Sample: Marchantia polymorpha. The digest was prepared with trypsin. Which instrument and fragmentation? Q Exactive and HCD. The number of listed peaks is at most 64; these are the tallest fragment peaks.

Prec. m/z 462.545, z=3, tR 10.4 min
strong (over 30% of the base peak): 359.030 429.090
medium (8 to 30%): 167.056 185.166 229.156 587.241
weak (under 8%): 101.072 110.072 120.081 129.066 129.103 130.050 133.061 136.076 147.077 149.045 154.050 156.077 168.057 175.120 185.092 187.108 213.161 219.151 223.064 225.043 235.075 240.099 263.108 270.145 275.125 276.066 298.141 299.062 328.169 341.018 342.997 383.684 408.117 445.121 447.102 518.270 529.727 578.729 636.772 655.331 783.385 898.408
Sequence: LVDC(cam)DQHGSQAR
Confidence: 99%
Calculated mass: 1384.6154 Da; Intensity explained: 18%; Bonds covered: 8 of 11; Neutral mass: 1384.613 Da; Order not shown by the fragments: G8-A11
Matched peaks:
m/z 175.120: y1 +R
m/z 518.270: y5
m/z 655.331: y6 +H
m/z 328.169: y6²⁺
m/z 783.385: y7 +Q
m/z 898.408: y8 +D
m/z 529.727: y9²⁺ +C(cam)
m/z 587.241: y10²⁺ +D
m/z 636.772: y11²⁺ +V
m/z 213.161: b2 +LV
m/z 383.684: y7-NH3²⁺
m/z 578.729: y10-NH3²⁺
m/z 185.166: a2
m/z 101.072: Imm-Q
m/z 110.072: Imm-H